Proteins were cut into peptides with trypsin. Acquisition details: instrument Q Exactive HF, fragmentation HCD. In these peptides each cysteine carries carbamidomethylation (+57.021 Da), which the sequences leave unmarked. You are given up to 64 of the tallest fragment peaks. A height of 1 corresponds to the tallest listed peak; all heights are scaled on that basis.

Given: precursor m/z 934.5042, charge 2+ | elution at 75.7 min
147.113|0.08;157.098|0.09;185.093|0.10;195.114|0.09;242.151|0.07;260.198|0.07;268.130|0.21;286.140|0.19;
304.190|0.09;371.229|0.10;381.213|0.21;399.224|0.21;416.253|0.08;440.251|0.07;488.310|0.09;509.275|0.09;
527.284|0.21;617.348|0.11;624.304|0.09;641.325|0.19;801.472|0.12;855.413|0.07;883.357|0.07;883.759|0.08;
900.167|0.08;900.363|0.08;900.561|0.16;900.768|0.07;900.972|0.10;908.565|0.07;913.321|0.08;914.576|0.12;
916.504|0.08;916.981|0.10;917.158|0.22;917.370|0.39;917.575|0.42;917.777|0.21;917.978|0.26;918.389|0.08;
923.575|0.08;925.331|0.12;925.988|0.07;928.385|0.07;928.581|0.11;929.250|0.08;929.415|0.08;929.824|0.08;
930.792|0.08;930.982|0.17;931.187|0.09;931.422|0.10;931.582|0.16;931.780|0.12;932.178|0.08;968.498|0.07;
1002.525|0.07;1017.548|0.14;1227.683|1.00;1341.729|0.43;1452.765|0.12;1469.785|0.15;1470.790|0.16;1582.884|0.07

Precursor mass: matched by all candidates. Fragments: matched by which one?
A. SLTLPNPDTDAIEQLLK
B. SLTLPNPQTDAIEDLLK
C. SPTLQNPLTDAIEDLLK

C, SPTLQNPLTDAIEDLLK. The matched b and y ions number 2 for A, 8 for B and 17 for C.

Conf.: near certain
Ions assigned:
147.113 y1
157.098 a2
185.093 b2
242.151 int. LQ
260.198 y2
268.130 b3-H2O
286.140 b3
371.229 a4
381.213 b4-H2O
399.224 b4
440.251 int. PTLQ
488.310 y4
509.275 y9^2
527.284 b5
617.348 y5
624.304 b6-NH3
641.325 b6
801.472 y7
916.504 y8
925.988 precursor-NH3^2
1017.548 y9
1227.683 y11
1341.729 y12
1452.765 y13-NH3
1469.785 y13
1470.790 y13 iso1
1582.884 y14